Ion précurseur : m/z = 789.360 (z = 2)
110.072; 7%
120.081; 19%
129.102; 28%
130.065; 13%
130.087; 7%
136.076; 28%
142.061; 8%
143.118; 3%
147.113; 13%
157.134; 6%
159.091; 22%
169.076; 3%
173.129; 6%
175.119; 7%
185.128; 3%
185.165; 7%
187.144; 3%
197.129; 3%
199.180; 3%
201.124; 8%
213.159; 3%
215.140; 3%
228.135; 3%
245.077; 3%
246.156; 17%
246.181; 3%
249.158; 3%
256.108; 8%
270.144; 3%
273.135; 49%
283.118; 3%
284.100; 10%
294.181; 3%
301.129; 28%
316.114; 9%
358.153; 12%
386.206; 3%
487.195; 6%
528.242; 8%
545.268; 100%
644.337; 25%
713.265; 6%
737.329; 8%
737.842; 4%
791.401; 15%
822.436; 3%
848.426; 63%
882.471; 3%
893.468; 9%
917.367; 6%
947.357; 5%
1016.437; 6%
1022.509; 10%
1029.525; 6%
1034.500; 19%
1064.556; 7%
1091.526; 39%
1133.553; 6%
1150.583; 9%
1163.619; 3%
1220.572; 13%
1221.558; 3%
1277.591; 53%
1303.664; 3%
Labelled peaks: 120.081 immonium F; 159.091 immonium W; 197.129 int(VP); 246.156 y2; 273.135 a2; 283.118 b2-H2O; 284.100 b2-NH3; 301.129 b2; 358.153 b3; 487.195 b4; 528.242 y5-NH3; 545.268 y5; 644.337 y6; 713.265 b6-NH3; 791.401 y7; 848.426 y8; 1034.500 y9; 1091.526 y10; 1220.572 y11; 1277.591 y12
Peptide call: NWGEGWGFVPSDRA
Chance of being right: 0.99
Not ruled out: none
Mods: none
Formula: C72H96N20O21
Calculated monoisotopic mass: 1576.7059 Da
Explained intensity: 64%
From protein: Pancreatic alpha-amylase (AMY2A, P04746)
Location: 294-307
Protein's organism: Homo sapiens
Peptide ends: one end was not made by the enzyme
Residues the ladder does not order: N1-W2, P10-D12, R13-A14

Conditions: Peptides were generated by digestion with trypsin.